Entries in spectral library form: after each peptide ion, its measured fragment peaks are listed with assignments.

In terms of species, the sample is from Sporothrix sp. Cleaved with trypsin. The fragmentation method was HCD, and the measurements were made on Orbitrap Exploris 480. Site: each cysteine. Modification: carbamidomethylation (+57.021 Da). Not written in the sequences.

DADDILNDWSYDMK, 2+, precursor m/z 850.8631
[120.08]=49
[129.10]=44 "y1-H2O"
[130.09]=13 "y1-NH3"
[136.08]=27 "immonium Y"
[147.11]=29 "y1"
[159.08]=22 "a2"
[159.09]=24 "immonium W"
[173.13]=14
[175.12]=19
[183.15]=45
[185.09]=59
[187.07]=22 "b2"
[196.06]=14
[201.12]=17
[211.14]=30
[212.10]=15
[213.09]=76
[215.14]=15
[216.10]=14
[217.08]=13
[229.15]=12
[230.12]=12
[234.14]=11
[242.15]=12
[244.09]=19
[244.13]=18
[244.17]=25
[268.17]=17
[270.11]=11
[272.17]=12
[278.15]=12 "y2"
[302.10]=13 "b3"
[308.16]=26
[321.18]=23
[326.17]=29
[343.16]=16
[355.20]=12
[365.18]=12
[383.19]=100
[417.12]=26 "b4"
[468.29]=18
[496.28]=23
[507.25]=16
[564.28]=51
[675.31]=14
[692.34]=22
[828.42]=12
[829.36]=12 "y6"
[855.40]=36
[858.42]=12
[944.38]=10 "y7"
[955.57]=16
[957.50]=15
[1002.47]=28
[1058.42]=15 "y8"
[1070.59]=10
[1103.52]=37
[1124.66]=12
[1171.53]=22
[1172.55]=13
[1204.57]=77
[1317.65]=15
[1357.68]=13
[1374.67]=63
Assignment confidence: high

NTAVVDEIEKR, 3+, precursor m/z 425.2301
[120.08]=93
[126.06]=9
[129.07]=19
[129.10]=45
[130.09]=12
[136.08]=46
[143.08]=33
[143.12]=56 "int AV-CO"
[145.10]=15 "int TA-CO"
[147.11]=17
[155.08]=13 "int TA-H2O"
[156.08]=14
[158.09]=11 "y1-NH3"
[169.13]=11
[171.08]=27
[171.11]=27 "int AV"
[171.15]=42 "int VV-CO"
[173.09]=12 "int TA"
[173.13]=8
[175.12]=72 "y1"
[177.10]=9
[183.08]=14
[183.15]=11
[187.11]=10 "int VD-CO"
[187.14]=17
[188.10]=39 "a2"
[197.13]=22
[199.07]=8 "b2-NH3"
[199.14]=9 "int VV"
[199.18]=20
[201.12]=11
[205.10]=8
[209.06]=20
[211.14]=20
[215.10]=12 "int VD"
[215.14]=13
[216.10]=29 "b2"
[226.50]=10
[251.15]=8
[269.13]=9 "b3-H2O"
[282.15]=15
[303.21]=37 "y2"
[310.21]=15
[328.69]=17 "y5-H2O++"
[337.69]=12 "y5++"
[366.68]=10
[368.68]=12
[375.67]=11
[395.21]=30 "y6++"
[432.26]=31 "y3"
[444.74]=45 "y7++"
[494.28]=20 "y8++"
[529.80]=10 "y9++"
[545.34]=31 "y4"
[621.33]=8
[622.32]=19
[644.37]=15
[656.37]=8 "y5-H2O"
[674.38]=35 "y5"
[687.40]=8
[701.40]=29
[772.39]=8
[789.41]=100 "y6"
[888.48]=46 "y7"
Assignment confidence: high

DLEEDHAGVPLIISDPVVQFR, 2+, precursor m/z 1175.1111
[120.08]=2 "immonium F"
[130.62]=2
[153.76]=5
[153.87]=4
[175.12]=6 "y1"
[201.12]=4 "a2"
[204.09]=2
[209.10]=3 "int HA"
[225.10]=2 "int DH-CO"
[229.12]=3 "b2"
[253.09]=2 "int DH"
[266.12]=2 "int HAG"
[283.14]=4
[322.19]=2 "y2"
[337.20]=3
[358.16]=3 "b3"
[365.19]=7 "int HAGV"
[381.15]=2 "int DHAG"
[450.25]=4 "y3"
[480.22]=3
[549.32]=2 "y4"
[583.32]=5
[602.23]=3 "b5"
[609.26]=2
[688.30]=2
[694.27]=2
[711.29]=14 "a6"
[721.28]=2 "b6-H2O"
[728.41]=3 "y6-NH3"
[738.30]=2
[739.29]=24 "b6"
[745.44]=79 "y6"
[782.33]=8 "a7"
[783.34]=5
[792.31]=2
[810.33]=24 "b7"
[827.43]=8
[839.35]=2 "a8"
[849.34]=3 "b8-H2O"
[851.38]=3
[860.47]=3 "y7"
[867.35]=38 "b8"
[874.50]=4 "y16++"
[920.41]=2
[938.42]=21 "a9"
[947.50]=9 "y8"
[948.44]=5
[949.39]=3
[966.42]=59 "b9"
[1000.40]=2
[1060.58]=13 "y9"
[1158.57]=2
[1166.11]=3 "p-H2O++"
[1177.54]=3
[1286.74]=2 "y11"
[1289.64]=5 "b12"
[1366.78]=2 "y12-NH3"
[1383.80]=100 "y12"
[1386.78]=4
[1402.73]=3 "b13"
[1482.87]=5 "y13"
[1539.89]=24 "y14"
[1604.78]=9 "b15"
[1610.93]=14 "y15"
Assignment confidence: high

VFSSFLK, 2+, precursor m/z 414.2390
[120.08]=100 "immonium F"
[126.09]=6
[127.09]=4
[129.10]=17 "y1-H2O"
[130.07]=4
[130.09]=8 "y1-NH3"
[136.08]=7
[141.10]=6
[143.12]=28
[147.08]=3
[147.11]=15 "y1"
[154.09]=12
[155.08]=4
[155.12]=3
[158.09]=4
[159.09]=5
[171.11]=9
[175.12]=23
[183.11]=8
[183.15]=16
[185.16]=16
[186.12]=5
[188.07]=6
[197.13]=3
[199.11]=3
[201.12]=50
[205.10]=4
[207.11]=3
[211.14]=13
[213.16]=8
[214.12]=3
[219.15]=31 "a2"
[229.12]=9
[229.15]=4
[243.13]=4
[244.17]=5
[247.15]=4 "b2"
[260.20]=17 "y2"
[271.18]=4
[272.17]=3
[284.13]=5
[288.20]=7
[302.15]=65
[304.13]=21 "int FSS-H2O"
[322.14]=12 "int FSS"
[326.96]=7
[343.16]=5
[344.98]=61
[345.03]=3
[369.20]=4
[387.27]=14
[407.26]=4 "y3"
[423.20]=4
[486.34]=9
[494.30]=3 "y4"
[581.33]=32 "y5"
[583.35]=6
[600.38]=42
[611.35]=3
[630.31]=8
[710.40]=3 "y6-H2O"
[728.40]=20 "y6"
[745.34]=11
[858.42]=11
Assignment confidence: high